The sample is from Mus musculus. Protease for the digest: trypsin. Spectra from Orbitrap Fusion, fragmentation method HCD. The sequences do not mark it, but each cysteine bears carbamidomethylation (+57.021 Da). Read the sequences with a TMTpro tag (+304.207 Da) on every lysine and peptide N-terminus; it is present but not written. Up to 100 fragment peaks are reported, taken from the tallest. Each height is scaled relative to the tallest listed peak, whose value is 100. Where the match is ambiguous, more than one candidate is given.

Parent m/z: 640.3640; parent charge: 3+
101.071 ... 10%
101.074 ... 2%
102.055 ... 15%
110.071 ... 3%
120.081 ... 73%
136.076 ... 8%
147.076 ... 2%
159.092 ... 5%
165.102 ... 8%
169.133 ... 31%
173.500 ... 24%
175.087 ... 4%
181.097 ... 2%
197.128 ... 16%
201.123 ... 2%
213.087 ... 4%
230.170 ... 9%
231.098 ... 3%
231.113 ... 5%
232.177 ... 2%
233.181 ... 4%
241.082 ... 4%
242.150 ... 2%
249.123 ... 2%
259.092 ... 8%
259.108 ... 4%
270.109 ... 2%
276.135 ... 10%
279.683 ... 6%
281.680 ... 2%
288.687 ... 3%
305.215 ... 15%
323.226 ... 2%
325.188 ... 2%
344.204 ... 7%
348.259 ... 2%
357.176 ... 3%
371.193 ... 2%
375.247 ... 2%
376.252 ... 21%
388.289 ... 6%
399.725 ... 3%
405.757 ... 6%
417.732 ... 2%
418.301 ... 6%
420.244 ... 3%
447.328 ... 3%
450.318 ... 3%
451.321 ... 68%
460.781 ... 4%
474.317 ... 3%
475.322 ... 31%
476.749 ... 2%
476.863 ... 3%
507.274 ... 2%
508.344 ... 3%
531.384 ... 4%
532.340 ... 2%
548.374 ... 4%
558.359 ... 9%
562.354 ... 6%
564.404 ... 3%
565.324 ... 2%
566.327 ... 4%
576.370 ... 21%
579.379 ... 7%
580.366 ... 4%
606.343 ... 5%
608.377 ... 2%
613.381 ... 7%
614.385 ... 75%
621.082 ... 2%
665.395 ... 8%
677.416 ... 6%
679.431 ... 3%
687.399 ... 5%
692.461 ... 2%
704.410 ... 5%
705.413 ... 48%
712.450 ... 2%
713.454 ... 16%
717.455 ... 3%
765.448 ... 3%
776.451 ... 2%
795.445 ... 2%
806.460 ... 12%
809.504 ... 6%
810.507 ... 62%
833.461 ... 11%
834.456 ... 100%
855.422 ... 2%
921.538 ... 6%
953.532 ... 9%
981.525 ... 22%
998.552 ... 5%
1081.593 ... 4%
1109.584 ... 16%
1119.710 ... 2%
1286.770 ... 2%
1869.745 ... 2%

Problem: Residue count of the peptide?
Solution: 11 residues long.

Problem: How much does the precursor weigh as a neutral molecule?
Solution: That works out to 1918.070 Da: (m/z − 1.00728) × 3.

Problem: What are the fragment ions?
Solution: 101.071 = Q immonium; 102.055 = E immonium; 120.081 = F immonium; 136.076 = Y immonium; 169.133 = int. PV-CO; 197.128 = int. PV; 201.123 = int. VT; 213.087 = int. TE-H2O; 231.098 = int. TE; 241.082 = int. EE-H2O; 259.092 = int. EE; 276.135 = int. FQ; 305.215 = intact tag; 325.188 = int. QPV; 348.259 = a1; 376.252 = b1; 405.757 = y4²⁺; 447.328 = a2; 451.321 = y1; 475.322 = b2; 548.374 = a3; 558.359 = b3-H2O; 576.370 = b3; 614.385 = y2; 677.416 = a4; 687.399 = b4-H2O; 705.413 = b4; 713.454 = y3; 806.460 = a5; 810.507 = y4; 834.456 = b5; 921.538 = y5-NH3; 953.532 = a6; 981.525 = b6; 1081.593 = a7; 1109.584 = b7

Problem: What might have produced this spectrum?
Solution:
#1 AVTEEFQPVYK | 0.99

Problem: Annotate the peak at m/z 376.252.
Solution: m/z: 376.252 | Ion: b1 | Description: the first residue (A), charge 1+